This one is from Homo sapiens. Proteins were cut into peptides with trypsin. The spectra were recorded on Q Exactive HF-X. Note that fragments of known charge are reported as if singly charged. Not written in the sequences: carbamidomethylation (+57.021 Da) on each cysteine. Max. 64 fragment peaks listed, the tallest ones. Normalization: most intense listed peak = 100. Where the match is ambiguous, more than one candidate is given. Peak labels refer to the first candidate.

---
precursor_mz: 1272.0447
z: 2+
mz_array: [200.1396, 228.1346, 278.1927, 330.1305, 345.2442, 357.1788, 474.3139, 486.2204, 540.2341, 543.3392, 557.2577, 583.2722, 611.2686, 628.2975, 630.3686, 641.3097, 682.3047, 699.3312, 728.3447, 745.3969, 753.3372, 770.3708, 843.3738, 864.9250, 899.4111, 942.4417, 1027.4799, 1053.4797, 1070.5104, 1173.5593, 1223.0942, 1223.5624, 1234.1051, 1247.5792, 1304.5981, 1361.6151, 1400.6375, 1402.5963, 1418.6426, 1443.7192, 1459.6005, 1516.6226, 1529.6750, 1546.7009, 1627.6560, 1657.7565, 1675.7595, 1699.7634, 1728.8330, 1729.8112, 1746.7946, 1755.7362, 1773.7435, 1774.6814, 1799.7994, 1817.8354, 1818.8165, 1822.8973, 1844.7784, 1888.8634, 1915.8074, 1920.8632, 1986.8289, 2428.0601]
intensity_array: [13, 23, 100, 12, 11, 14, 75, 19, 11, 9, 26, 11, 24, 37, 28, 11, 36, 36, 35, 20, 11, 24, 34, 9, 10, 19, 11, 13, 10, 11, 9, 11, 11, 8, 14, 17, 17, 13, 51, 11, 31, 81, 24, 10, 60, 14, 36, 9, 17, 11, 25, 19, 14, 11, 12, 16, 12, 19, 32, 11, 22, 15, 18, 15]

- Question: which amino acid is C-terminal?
  It is arginine (R).

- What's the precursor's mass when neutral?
  Multiplying (m/z − 1.00728) by 2 gives a neutral mass of 2542.075 Da.

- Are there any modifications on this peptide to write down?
  Yes, it carries phosphorylation on S20 and a heavy SILAC label on R24.

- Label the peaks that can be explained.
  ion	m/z
y2	278.1927
y14	1516.6226
y4	474.3139
y15-17	1627.6560
y14-98	1418.6426
b6	628.2975
y16-98	1675.7595
b7-17	682.3047
b7	699.3312
y6	728.3447
y7	843.3738
y17	1844.7784
y13	1459.6005
y6-98	630.3686
b5	557.2577
y17-98	1746.7946
b6-17	611.2686
b8	770.3708
b2	228.1346
y18	1915.8074
y7-98	745.3969
b4	486.2204
y16-18	1755.7362
y8	942.4417
y19	1986.8289
y13-98	1361.6151
y18-98	1817.8354
y12-98	1304.5981
b3	357.1788
y16	1773.7435
a2	200.1396
y12	1402.5963
y9-17	1053.4797
int. EEA	330.1305
b8-17	753.3372
y19-98	1888.8634
y5	641.3097
b10	1027.4799
b5-17	540.2341
b9	899.4111
y15-98	1546.7009
y9	1070.5104
y5-98	543.3392
y11-98	1247.5792

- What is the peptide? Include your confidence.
  NLEEAAAAEQGGGCDQVDSS[+79.9663]PVPR[+6.0201]
Est. probability: 99%

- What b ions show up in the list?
  b2, b3, b4, b5, b6, b7, b8, b9 and b10.

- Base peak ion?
  For m/z 278.1927, the assignment is y2: the last 2 residues (PR), charge 1+.